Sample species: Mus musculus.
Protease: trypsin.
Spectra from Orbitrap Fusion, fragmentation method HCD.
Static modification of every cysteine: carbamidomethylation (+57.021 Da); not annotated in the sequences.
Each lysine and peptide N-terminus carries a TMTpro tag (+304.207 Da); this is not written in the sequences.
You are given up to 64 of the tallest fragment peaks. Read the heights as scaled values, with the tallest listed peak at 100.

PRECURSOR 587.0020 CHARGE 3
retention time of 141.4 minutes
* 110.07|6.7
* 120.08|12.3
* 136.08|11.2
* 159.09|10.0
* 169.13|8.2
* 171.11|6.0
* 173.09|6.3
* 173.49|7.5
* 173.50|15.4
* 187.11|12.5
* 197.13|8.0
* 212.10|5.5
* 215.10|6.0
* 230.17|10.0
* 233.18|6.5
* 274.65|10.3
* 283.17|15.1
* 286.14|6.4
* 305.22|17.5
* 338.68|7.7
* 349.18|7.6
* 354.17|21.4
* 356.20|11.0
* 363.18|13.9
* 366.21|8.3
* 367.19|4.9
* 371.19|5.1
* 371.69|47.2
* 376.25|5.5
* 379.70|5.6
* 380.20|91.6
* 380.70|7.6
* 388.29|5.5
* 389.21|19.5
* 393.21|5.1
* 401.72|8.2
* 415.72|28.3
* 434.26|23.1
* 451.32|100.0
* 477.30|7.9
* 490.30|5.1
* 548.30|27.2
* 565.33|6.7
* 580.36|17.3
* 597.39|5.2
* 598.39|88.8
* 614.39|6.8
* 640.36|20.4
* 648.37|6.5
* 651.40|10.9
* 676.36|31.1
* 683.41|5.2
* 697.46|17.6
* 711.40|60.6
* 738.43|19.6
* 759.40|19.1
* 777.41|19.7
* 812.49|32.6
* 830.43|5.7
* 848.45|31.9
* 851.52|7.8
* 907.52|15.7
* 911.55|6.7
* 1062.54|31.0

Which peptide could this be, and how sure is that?
ENQTAVDVFK - 0.99

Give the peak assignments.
{"451.32": "y1", "598.39": "y2", "812.49": "y4", "848.45": "b5", "676.36": "b3", "1062.54": "b7", "548.30": "b2", "434.26": "b1", "777.41": "b4", "759.40": "b4-H2O", "697.46": "y3", "305.22": "tag ion", "187.11": "internal-VD-CO", "120.08": "immonium F", "911.55": "y5", "648.37": "a3", "286.14": "internal-AVD", "173.09": "internal-TA", "215.10": "internal-VD", "171.11": "internal-AV", "830.43": "b5-H2O"}

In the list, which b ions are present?
b1, b2, b3, b4, b5 and b7.

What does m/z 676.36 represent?
Assignment for m/z 676.36: b3, i.e. the first 3 residues (ENQ), charge 1+.

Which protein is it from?
GTP-binding protein Rheb (Rheb, Q921J2), residues 152 to 161.

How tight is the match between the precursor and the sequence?
From the calculated m/z, 587.0009, an error of +1.9 ppm follows.